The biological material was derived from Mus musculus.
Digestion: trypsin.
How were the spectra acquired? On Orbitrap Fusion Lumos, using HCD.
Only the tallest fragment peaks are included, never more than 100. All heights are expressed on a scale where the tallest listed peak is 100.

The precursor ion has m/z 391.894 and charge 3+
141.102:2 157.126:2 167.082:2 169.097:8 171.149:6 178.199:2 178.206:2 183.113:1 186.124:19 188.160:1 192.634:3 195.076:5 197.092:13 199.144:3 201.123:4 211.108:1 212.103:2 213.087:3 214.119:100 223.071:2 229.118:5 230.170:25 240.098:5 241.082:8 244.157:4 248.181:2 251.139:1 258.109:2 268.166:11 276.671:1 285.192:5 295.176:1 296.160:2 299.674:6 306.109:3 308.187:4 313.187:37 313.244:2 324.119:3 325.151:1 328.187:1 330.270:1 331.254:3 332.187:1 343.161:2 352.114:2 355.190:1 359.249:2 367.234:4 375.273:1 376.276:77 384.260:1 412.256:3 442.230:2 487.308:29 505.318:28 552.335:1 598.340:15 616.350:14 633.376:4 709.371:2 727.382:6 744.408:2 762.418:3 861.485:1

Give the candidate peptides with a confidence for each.
#1 VNVVEQEK[TMT6plex] | 0.99

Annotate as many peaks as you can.
376.276,y1
505.318,y2
633.376,y3
762.418,y4
861.485,y5
214.119,b2
313.187,b3
412.256,b4
359.249,y1-17
487.308,y2-18
244.157,y2-18^2+
616.350,y3-17
308.187,y3-18^2+
744.408,y4-18
197.092,b2-17
295.176,b3-18
296.160,b3-17
186.124,a2
285.192,a3
384.260,a4
171.149,int VV-28
199.144,int VV
201.123,int VE-28
211.108,int VE-18
229.118,int VE
240.098,int EQ-18
258.109,int EQ
328.187,int VVE
442.230,int NVVE
230.170,cleaved tag

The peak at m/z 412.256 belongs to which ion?
Peak at m/z 412.256, assigned b4: the first 4 residues (VNVV), charge 1+.

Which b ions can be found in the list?
b2, b3 and b4.